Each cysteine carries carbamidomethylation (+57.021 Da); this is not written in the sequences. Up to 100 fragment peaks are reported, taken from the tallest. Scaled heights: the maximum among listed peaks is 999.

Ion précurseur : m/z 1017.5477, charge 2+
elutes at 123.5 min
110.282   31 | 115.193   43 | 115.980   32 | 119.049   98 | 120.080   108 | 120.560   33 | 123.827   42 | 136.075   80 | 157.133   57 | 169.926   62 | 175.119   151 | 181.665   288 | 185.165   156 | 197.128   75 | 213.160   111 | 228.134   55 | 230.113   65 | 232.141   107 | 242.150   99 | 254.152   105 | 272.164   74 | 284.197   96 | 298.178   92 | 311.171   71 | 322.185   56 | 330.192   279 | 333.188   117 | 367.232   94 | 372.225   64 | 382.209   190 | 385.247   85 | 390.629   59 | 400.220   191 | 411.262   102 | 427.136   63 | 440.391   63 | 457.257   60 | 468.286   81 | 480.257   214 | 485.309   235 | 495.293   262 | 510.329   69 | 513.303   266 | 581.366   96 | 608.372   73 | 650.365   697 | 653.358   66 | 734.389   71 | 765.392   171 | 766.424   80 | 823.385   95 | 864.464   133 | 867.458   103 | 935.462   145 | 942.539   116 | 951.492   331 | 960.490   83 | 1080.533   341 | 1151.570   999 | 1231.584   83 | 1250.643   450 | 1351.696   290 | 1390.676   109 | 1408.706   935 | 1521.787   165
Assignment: LGLTGALGTVAESVDGIFTGR, almost certain
PTMs: none
Formula: C89H148N24O30
Share of listed intensity explained: 63%
Bonds covered: 16 of 20
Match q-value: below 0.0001
Protein match: Phosphoserine phosphatase SerB1 (serB1, P9WGJ3)
Residues whose order the peaks leave open: L1-L3, G5-A6, G16-I17
Ions assigned:
120.080  imm. F
175.119  y1
230.113  int TGA
232.141  y2
242.150  int GAL
284.197  b3
333.188  y3
367.232  b4-H2O
385.247  b4
480.257  y4
485.309  a6
495.293  b6-H2O
513.303  b6
608.372  b7-H2O
650.365  y6
765.392  y7
864.464  y8
951.492  y9
1080.533  y10
1151.570  y11
1250.643  y12
1351.696  y13
1408.706  y14
1521.787  y15

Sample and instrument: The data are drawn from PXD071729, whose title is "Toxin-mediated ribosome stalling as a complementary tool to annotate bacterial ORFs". The sample under study is from Mycobacterium tuberculosis H37Rv. Digested with trypsin. Spectra from Orbitrap Eclipse.